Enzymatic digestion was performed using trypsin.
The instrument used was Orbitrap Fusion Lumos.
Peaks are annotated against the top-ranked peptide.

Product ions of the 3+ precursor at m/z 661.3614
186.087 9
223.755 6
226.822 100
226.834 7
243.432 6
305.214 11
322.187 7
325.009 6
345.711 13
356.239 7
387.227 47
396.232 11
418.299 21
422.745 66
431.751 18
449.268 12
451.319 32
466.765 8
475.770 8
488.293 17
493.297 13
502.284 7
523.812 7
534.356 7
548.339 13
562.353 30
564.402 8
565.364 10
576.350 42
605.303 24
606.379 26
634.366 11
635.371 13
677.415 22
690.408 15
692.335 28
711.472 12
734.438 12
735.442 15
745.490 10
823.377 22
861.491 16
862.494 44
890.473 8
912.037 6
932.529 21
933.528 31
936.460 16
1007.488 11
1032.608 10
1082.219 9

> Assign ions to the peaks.
322.187 y(2) +FR, 605.303 y(5) +GPE, 692.335 y(6) +S, 823.377 y(7) +M, 936.460 y(8) +L, 1007.488 y(9) +A, 449.268 b(2) +(+304.21)-SG, 562.353 b(3) +L, 690.408 b(4) +Q, 862.494 b(6) +TA, 534.356 a(3), 305.214 whole tag

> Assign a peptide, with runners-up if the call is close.
(+304.21)-SGLQTALALMSGPEFR [99%]

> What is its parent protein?
Nucleotide sugar epimerase/dehydratase (wbpM, Q6MMD5), residues 165 to 180.